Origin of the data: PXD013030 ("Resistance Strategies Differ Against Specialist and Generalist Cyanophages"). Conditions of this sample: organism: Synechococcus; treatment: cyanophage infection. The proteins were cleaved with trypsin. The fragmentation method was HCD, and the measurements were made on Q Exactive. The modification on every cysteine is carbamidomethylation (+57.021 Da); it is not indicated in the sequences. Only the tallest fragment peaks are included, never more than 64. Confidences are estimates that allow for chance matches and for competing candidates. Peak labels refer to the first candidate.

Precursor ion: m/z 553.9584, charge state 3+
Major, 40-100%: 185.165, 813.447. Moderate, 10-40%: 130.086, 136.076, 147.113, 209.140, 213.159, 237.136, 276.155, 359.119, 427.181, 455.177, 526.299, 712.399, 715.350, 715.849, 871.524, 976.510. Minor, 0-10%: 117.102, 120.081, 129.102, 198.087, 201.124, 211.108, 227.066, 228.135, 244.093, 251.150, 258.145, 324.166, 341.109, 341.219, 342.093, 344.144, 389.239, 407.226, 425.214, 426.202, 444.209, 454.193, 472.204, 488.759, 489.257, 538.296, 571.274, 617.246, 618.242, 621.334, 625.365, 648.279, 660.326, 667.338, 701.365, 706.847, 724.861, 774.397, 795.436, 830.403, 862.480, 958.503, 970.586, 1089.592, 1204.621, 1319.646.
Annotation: [(129.102, "y1-H2O"), (130.086, "y1-NH3"), (136.076, "immonium Y"), (147.113, "y1"), (185.165, "a2"), (209.140, "internal VH-CO"), (213.159, "b2"), (228.135, "internal VQ"), (237.136, "internal VH"), (244.093, "internal QD"), (251.150, "internal HI"), (258.145, "y2-H2O"), (276.155, "y2"), (324.166, "internal SVH"), (341.219, "b3"), (344.144, "internal DDL"), (359.119, "internal QDD"), (389.239, "y3"), (407.226, "y7²⁺"), (425.214, "internal TSVH"), (472.204, "internal QDDL"), (488.759, "y8²⁺"), (526.299, "y4"), (571.274, "b5"), (625.365, "y5"), (660.326, "y11²⁺"), (712.399, "y6"), (715.350, "y12-H2O²⁺"), (715.849, "y12-NH3²⁺"), (795.436, "y7-H2O"), (813.447, "y7"), (958.503, "y8-H2O"), (976.510, "y8"), (1089.592, "y9"), (1204.621, "y10"), (1319.646, "y11")]
Peptide candidates:
1) LVQDDLYTSVHIEK (99%)
Mods: none
Monoisotopic mass: 1658.8516 Da
Mass error: +1.1 ppm
Share of listed intensity explained: 79%
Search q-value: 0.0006
Measured neutral mass: 1658.853 Da
Stretches of unproven order: L1-V2